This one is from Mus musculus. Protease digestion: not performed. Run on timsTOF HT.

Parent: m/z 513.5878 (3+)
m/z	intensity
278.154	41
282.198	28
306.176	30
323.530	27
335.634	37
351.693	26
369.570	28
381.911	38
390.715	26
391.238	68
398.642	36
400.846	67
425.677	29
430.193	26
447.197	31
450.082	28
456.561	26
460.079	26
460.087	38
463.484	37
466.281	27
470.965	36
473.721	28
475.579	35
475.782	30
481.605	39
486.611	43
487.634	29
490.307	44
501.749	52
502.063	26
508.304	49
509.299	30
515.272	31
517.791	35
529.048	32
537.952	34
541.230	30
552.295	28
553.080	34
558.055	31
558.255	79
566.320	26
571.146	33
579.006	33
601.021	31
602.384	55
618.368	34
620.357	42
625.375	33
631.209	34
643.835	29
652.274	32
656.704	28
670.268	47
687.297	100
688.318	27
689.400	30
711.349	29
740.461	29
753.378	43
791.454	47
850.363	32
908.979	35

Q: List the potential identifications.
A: KEDGQEYAQVIKM (99%)

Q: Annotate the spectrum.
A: 278.154 -> y2, 335.634 -> b6-NH3 2+, 391.238 -> y3, 425.677 -> b7 2+, 430.193 -> b4, 490.307 -> y4, 541.230 -> b5-NH3, 558.255 -> b5, 618.368 -> y5, 670.268 -> b6-NH3, 687.297 -> b6, 689.400 -> y6, 850.363 -> b7

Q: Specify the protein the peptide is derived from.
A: Eukaryotic translation initiation factor 1A, X-chromosomal (Eif1ax, Q8BMJ3), residues 29 to 41 (not unique: other genes encoding it, 1).

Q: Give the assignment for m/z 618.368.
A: The peak at m/z 618.368 is the ion y5, which here means the last 5 residues (QVIKM), charge 1+.